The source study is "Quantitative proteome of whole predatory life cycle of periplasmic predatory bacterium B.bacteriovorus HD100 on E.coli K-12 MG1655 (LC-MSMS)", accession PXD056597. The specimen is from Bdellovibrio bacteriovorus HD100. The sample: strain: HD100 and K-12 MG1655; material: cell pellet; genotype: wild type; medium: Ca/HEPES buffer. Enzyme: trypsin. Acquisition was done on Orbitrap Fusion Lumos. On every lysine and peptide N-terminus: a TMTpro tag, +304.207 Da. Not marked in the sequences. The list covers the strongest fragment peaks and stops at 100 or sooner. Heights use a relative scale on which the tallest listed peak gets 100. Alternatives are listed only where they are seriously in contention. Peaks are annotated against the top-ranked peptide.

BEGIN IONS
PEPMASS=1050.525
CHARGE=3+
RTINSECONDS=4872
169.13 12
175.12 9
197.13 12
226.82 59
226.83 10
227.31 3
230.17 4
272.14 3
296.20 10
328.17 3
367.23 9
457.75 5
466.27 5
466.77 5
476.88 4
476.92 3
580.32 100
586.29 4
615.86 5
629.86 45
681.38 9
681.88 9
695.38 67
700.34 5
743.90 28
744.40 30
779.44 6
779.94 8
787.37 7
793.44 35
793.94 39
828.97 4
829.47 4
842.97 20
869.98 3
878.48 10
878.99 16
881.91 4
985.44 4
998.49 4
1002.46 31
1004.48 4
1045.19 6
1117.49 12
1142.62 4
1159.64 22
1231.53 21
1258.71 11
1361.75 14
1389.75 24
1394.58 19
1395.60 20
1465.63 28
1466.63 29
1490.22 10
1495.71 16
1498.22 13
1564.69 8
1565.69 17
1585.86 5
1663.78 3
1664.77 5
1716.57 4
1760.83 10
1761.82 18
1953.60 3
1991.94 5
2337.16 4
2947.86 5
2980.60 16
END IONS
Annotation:
  169.13 internal-PV-CO
  175.12 y1
  197.13 internal-PV
  296.20 internal-PVV
  328.17 internal-VMP
  367.23 internal-PVVA
  457.75 b5-NH3 2+
  466.27 b5 2+
  466.77 b5 2+ M+1
  580.32 b7 2+
  586.29 y4
  629.86 b8 2+
  695.38 b9 2+
  700.34 y5
  743.90 b10 2+
  744.40 b10 2+ M+1
  787.37 y6
  793.44 b11 2+
  793.94 b11 2+ M+1
  842.97 b12 2+
  869.98 b13-NH3 2+
  878.48 b13 2+
  878.99 b13 2+ M+1
  985.44 y8-NH3
  1002.46 y8
  1117.49 y9
  1142.62 b7-NH3
  1159.64 b7
  1231.53 y10
  1258.71 b8
  1361.75 a9
  1389.75 b9
  1394.58 y11
  1395.60 y11 M+1
  1465.63 y12
  1466.63 y12 M+1
  1564.69 y13
  1585.86 b11
  1663.78 y14
  1664.77 y14 M+1
  1760.83 y15
  1761.82 y15 M+1
Assignment: NNRLELDVMPVVAYNDSQSNYTFR
P(correct): 0.99
Modified residues: only the fixed ones
Formula: C131[13C]7H214N36[15N]2O44S
Explained intensity: 76%
Bonds covered: 15 of 23